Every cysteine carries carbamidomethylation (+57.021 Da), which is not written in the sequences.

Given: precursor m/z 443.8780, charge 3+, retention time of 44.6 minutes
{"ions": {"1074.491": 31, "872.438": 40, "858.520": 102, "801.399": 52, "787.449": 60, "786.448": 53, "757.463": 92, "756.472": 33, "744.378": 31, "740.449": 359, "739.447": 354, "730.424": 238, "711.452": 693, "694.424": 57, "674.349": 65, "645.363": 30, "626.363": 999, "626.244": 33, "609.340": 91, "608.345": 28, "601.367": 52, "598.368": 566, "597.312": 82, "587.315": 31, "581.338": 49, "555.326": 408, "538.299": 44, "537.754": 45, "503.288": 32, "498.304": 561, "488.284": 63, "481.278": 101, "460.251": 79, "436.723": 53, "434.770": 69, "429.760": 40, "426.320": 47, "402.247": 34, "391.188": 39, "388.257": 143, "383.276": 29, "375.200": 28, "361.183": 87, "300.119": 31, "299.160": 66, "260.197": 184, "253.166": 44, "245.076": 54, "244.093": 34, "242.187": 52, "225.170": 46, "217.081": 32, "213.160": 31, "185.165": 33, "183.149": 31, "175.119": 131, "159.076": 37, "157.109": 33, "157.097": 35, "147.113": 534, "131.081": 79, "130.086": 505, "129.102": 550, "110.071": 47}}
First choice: SAPSDAGFHVGER (strong)
Modifications: none; Calculated mass: 1328.6109 Da; Precursor mass error: +0.9 ppm; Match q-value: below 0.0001
Assignments:
H immonium: 110.071
a2: 131.081
y1-H2O: 157.109
b2: 159.076
y1: 175.119
y5²⁺: 299.160
y3: 361.183
y11³⁺: 391.188
y8²⁺: 436.723
y4: 460.251
y10²⁺: 537.754
y5: 597.312
y6: 744.378
y7: 801.399
y8: 872.438
y10: 1074.491
Apparently also in the isolation window: RLIDGALK (2+), giving y1 147.113, y2 260.197, b3 383.276, y4 388.257, b4 498.304, b5 555.326, b6 626.363, b7 739.447

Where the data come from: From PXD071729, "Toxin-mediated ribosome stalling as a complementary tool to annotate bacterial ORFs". Taxonomy: Mycobacterium tuberculosis H37Rv. Protein cleavage by trypsin. Tandem mass spectra were obtained on Orbitrap Eclipse.